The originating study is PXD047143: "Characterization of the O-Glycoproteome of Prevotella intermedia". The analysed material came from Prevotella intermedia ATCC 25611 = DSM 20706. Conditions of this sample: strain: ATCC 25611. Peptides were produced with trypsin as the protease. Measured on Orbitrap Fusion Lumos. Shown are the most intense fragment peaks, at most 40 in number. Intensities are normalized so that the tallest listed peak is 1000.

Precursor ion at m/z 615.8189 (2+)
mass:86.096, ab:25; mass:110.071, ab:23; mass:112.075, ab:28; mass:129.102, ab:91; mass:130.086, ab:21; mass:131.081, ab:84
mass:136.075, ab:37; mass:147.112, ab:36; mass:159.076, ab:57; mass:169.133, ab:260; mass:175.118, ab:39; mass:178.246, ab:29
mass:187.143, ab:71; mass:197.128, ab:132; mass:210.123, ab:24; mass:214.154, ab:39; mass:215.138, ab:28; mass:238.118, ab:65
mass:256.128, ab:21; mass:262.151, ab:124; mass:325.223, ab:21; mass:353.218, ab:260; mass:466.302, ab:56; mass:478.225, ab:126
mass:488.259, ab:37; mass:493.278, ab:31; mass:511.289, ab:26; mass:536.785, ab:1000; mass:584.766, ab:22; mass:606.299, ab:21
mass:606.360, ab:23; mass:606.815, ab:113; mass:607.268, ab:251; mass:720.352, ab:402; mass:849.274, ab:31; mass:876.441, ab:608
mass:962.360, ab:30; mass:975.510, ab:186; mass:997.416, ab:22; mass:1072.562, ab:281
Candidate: GTPVK[+27.9949]IESESR
Reliability: very likely
Lower-ranked matches: n/a
Mods: formylation on K5; Calculated mass: 1229.6252 Da; Mass error: -1.6 ppm; Backbone bonds with an ion: 8 of 10; Observed mass: 1229.623 Da; Stretches of unproven order: G1-T2, S8-E9
Labelled peaks: 86.096 immonium L/I; 131.081 a2; 159.076 b2; 169.133 PV-CO internal; 175.118 y1; 197.128 PV internal; 238.118 b3-H2O; 256.128 b3; 262.151 y2; 353.218 PVK[+27.9949] internal; 466.302 PVK[+27.9949]I internal; 478.225 y4; 488.259 y8++; 493.278 b5-H2O; 511.289 b5; 536.785 y9++; 606.360 b6-H2O; 606.815 precursor-H2O++; 607.268 y5; 720.352 y6; 876.441 y7; 975.510 y8; 1072.562 y9